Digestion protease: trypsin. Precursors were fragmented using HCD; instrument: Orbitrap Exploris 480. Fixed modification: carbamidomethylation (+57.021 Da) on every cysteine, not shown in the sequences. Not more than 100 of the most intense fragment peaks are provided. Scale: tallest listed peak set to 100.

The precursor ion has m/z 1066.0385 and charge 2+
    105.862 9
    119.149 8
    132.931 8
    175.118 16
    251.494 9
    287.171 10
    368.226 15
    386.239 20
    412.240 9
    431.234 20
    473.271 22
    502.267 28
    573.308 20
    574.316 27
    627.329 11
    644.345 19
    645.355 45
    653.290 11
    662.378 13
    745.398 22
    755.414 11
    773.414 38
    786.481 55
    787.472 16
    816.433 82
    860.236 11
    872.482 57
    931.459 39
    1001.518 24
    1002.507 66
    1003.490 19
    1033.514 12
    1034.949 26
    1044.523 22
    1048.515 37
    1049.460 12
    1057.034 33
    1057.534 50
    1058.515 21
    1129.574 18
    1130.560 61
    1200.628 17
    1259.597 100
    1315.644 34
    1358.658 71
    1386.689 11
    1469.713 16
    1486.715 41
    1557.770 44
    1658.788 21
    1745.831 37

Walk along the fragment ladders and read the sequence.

Given a precursor m/z of 1066.0385 and a charge of 2+, the neutral mass equals 2130.062 Da.

y series from the C-terminal end, starting value H2O + H+ (19.018):
y1 175.118: +156.100 = R
y ion 431.234: +256.116 = possibly Q + Q
y ion 502.267: +71.033 = A
y ion 573.308: +71.041 = A
y ion 644.345: +71.037 = A
y ion 745.398: +101.053 = T
y ion 816.433: +71.035 = A
y ion 931.459: +115.026 = D
y ion 1002.507: +71.048 = A
y ion 1130.560: +128.053 = Q
y ion 1259.597: +129.037 = E
y ion 1358.658: +99.061 = V
y ion 1486.715: +128.057 = Q
y ion 1557.770: +71.055 = A
y ion 1745.831: +188.061 = maybe G + M, or S + T; order not shown
Interval from the last y ion to the full peptide (MH+): 385.24 = a gap that this step does not resolve

b series (read from the N-terminus; start 1.007, a proton):
b ion 287.171: +286.164 = a gap that this step does not resolve
b ion 386.239: +99.068 = V
b ion 473.271: +87.032 = S
b ion 574.316: +101.045 = T
b ion 645.355: +71.039 = A
b ion 773.414: +128.059 = Q
b ion 872.482: +99.068 = V
b ion 1001.518: +129.036 = E
b ion 1129.574: +128.056 = Q
b ion 1200.628: +71.054 = A
b ion 1315.644: +115.016 = D
b ion 1386.689: +71.045 = A

The steps fix <286.164>VSTAQVEQADATAAA<256.116>R, where a mass stands for residues that they leave open.

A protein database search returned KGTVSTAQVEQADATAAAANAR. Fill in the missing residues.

KGT weighs 286.164, for the gap of 286.164.
ANA weighs 256.117, for the gap of 256.116.
Its calculated mass is 2130.067 Da, and the precursor gives 2130.062.

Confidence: 0.99
Fragment ions: 1259.597 [y13]; 816.433 [y9]; 1358.658 [y14]; 1002.507 [y11]; 1130.560 [y12]; 872.482 [b9]; 1057.534 [parent-NH3 2+]; 645.355 [b7]; 1557.770 [y16]; 1486.715 [y15]; 931.459 [y10]; 773.414 [b8]; 1745.831 [y18]; 1315.644 [b13]; 1057.034 [parent-H2O 2+]; 502.267 [y5]; 574.316 [b6]; 1001.518 [b10]; 473.271 [b5]; 745.398 [y8]; 1658.788 [y17]; 431.234 [y4]; 386.239 [b4]; 573.308 [y6]; 644.345 [y7]; 1129.574 [b11]; 1200.628 [b12]; 175.118 [y1]; 1469.713 [b15-H2O]; 368.226 [b4-H2O]; 627.329 [y7-NH3]; 755.414 [b8-H2O]; 1386.689 [b14]; 287.171 [b3]